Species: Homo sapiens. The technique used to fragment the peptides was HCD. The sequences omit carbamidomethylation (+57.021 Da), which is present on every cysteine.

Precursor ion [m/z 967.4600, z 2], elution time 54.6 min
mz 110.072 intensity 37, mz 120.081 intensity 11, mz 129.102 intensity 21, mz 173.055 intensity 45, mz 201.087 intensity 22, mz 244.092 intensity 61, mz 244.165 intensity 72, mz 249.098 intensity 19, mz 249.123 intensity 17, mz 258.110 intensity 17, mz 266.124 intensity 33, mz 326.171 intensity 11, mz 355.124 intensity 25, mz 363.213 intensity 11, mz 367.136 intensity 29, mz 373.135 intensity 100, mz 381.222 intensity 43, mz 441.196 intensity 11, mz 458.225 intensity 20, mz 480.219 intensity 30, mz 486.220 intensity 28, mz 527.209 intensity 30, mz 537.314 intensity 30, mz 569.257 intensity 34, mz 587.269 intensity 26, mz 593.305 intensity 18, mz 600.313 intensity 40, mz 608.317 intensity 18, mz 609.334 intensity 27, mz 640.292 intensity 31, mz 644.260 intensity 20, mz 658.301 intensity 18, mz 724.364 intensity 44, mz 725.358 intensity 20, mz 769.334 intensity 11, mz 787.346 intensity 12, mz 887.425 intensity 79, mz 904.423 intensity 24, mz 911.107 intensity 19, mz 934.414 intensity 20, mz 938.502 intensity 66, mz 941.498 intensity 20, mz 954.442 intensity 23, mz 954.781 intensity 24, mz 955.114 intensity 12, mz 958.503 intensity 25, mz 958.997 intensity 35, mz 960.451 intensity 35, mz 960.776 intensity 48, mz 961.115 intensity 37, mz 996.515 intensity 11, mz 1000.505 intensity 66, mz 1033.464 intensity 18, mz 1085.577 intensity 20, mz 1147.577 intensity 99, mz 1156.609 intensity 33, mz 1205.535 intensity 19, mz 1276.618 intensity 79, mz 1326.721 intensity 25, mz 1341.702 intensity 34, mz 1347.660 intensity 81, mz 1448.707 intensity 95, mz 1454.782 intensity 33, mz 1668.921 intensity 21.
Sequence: DGAELTAEFLYDEVHPK
Match probability: 99%
Runners-up: -
Modified residues: none; Molecular formula: C87H128N20O30; Calculated monoisotopic mass: 1932.9105 Da; Precursor error: -2.6 ppm; Matched intensity: 58%; Bonds covered: 13 of 16; Protein: Twinfilin-2 (TWF2, Q6IBS0); Residues: 299-315; Taxon: Homo sapiens; Neutral mass: 1932.905 Da; Stretches of unproven order: D1-G2, E13-V14, P16-K17
Matched peaks: 244.165: y2 | 381.222: y3 | 609.334: y5 | 724.364: y6 | 887.425: y7 | 1000.505: y8 | 1147.577: y9 | 1276.618: y10 | 1347.660: y11 | 1448.707: y12 | 173.055: b2 | 244.092: b3 | 373.135: b4 | 486.220: b5 | 587.269: b6 | 658.301: b7 | 787.346: b8 | 934.414: b9 | 129.102: y1-H2O | 363.213: y3-H2O | 355.124: b4-H2O | 569.257: b6-H2O | 640.292: b7-H2O | 769.334: b8-H2O | 458.225: a5 | 201.087: internal AE | 258.110: internal GAE | 110.072: imm(H) | 120.081: imm(F)